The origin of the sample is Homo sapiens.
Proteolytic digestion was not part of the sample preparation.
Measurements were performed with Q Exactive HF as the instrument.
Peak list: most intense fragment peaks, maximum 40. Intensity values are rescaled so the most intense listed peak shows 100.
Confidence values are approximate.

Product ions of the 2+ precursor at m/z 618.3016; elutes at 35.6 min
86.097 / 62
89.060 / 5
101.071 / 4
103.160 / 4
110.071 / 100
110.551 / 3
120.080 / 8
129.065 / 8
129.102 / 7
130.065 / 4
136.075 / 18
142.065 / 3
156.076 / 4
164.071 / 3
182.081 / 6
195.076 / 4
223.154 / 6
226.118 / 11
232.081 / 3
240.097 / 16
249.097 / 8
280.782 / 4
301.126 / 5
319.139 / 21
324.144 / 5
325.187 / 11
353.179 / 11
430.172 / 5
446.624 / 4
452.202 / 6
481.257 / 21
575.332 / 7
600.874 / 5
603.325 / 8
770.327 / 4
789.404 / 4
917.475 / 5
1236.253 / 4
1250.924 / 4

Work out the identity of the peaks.
| m/z | ion |
|---|---|
| 182.081 | y1 |
| 319.139 | y2 |
| 770.327 | y5 |
| 240.097 | b2 |
| 353.179 | b3 |
| 603.325 | b5 |
| 789.404 | b6 |
| 917.475 | b7 |
| 164.071 | y1-H2O |
| 301.126 | y2-H2O |
| 430.172 | y3-NH3 |
| 325.187 | a3 |
| 575.332 | a5 |
| 324.144 | internal-HW |
| 452.202 | internal-HWQ |
| 86.097 | imm. L/I |
| 101.071 | imm. Q |
| 110.071 | imm. H |
| 136.075 | imm. Y |

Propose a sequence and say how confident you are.
(pyro)-QQILHWQHY (confidence 99%)

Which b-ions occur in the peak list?
b2, b3, b5, b6 and b7.

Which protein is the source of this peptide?
Mediator of RNA polymerase II transcription subunit 31 (MED31, Q9Y3C7), residues 100 to 108.

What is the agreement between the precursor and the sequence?
With a calculated m/z of 618.3014, the error comes to +0.2 ppm.

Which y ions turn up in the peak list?
y1, y2 and y5.